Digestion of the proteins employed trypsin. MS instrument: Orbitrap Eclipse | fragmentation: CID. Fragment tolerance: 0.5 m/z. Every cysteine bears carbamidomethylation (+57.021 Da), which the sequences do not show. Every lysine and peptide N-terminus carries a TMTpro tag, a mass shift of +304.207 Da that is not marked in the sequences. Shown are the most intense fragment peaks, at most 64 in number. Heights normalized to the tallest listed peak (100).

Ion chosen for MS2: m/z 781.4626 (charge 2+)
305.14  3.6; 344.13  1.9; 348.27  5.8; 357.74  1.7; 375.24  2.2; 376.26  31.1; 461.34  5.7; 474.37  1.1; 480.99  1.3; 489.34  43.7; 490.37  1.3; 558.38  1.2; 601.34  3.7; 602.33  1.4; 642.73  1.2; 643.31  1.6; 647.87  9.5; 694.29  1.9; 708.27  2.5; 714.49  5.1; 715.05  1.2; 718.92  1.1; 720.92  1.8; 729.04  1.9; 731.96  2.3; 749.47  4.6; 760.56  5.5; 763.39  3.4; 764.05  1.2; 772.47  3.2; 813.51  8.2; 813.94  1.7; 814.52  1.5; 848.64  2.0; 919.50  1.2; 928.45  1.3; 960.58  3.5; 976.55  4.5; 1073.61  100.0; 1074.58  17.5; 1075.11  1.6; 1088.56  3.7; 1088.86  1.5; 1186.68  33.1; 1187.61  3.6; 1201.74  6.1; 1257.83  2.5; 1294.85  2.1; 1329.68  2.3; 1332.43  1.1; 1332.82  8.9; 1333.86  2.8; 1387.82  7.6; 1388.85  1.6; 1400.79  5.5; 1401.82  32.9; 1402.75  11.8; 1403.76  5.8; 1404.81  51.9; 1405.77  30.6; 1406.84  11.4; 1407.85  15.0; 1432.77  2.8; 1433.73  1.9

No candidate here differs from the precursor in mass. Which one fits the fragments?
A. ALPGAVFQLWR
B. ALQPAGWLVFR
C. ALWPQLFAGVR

A. Compare the matched b and y ions: 18 for A, 8 for B and 6 for C.

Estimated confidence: 99%
Ions assigned:
mz,ion
348.27,a1
375.24,y5^2
376.26,b1
461.34,a2
489.34,b2
490.37,b2 13C
714.49,b5
749.47,y5
772.47,prec-H2O^2
813.51,b6
960.58,b7
976.55,y8
1073.61,y9
1074.58,y9 13C
1088.56,b8
1186.68,y10
1187.61,y10 13C
1201.74,b9
1387.82,b10
1388.85,b10 13C